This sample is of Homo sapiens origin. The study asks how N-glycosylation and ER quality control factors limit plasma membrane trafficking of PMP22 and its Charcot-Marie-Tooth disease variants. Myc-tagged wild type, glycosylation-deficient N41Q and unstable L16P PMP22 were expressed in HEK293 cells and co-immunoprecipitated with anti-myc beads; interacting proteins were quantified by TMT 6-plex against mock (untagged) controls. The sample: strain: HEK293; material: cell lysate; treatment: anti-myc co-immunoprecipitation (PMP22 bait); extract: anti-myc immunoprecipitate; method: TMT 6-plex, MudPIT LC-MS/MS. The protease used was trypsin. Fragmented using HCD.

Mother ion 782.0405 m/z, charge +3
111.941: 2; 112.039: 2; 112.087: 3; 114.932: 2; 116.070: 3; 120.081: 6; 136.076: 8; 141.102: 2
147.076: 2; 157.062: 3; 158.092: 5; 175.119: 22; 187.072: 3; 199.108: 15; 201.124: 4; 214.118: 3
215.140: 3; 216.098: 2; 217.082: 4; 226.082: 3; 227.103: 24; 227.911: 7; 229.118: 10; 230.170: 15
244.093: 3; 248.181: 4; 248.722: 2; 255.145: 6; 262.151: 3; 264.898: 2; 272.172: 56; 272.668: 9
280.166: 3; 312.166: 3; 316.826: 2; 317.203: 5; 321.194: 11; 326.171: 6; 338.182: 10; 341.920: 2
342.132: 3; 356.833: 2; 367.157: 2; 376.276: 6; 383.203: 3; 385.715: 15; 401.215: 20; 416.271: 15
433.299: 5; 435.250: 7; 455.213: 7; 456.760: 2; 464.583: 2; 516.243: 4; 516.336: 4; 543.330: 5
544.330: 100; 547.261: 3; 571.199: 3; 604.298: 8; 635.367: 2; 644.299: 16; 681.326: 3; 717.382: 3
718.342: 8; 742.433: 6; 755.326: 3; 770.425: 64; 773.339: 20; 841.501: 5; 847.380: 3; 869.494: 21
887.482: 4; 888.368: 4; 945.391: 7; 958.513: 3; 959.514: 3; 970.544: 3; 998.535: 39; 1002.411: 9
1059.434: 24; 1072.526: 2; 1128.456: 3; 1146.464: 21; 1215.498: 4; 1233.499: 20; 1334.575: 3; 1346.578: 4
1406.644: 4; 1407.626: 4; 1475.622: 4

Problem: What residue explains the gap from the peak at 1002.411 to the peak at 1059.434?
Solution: The gap comes to 57.023. The residue that fits is glycine (G), residue mass 57.021.

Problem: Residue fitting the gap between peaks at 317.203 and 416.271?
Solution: That is a gap of 99.068, so it matches valine (V) (residue mass 99.068).

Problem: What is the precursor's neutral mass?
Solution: Using (m/z − 1.00728) × 3, the mass is 2343.100 Da.

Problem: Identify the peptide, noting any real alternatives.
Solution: [TMT6plex]-SVQPEVELSSGGGDEGADEPR [0.99]

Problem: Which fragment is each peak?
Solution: 112.09 is imm(R-17), 158.09 is y1-17, 175.12 is y1, 187.07 is internal-EG, 199.11 is internal-PE-28, 201.12 is internal-LS, 227.10 is internal-PE, 229.12 is internal-EV, 230.17 is intact tag, 244.09 is internal-GAD, 255.15 is y2-17, 272.17 is y2, 317.20 is b1, 326.17 is internal-PEV, 342.13 is internal-DEP, 383.20 is y3-18, 401.22 is y3, 416.27 is b2, 455.21 is internal-PEVE, 516.24 is y4, 516.34 is a3, 544.33 is b3, 644.30 is y6, 742.43 is a5, 755.33 is y7-18, 770.43 is b5, 773.34 is y7, 841.50 is a6, 869.49 is b6, 888.37 is y8, 945.39 is y9, 970.54 is a7, 998.54 is b7, 1002.41 is y10, 1059.43 is y11, 1128.46 is y12-18, 1146.46 is y12, 1215.50 is y13-18, 1233.50 is y13, 1346.58 is y14, 1475.62 is y15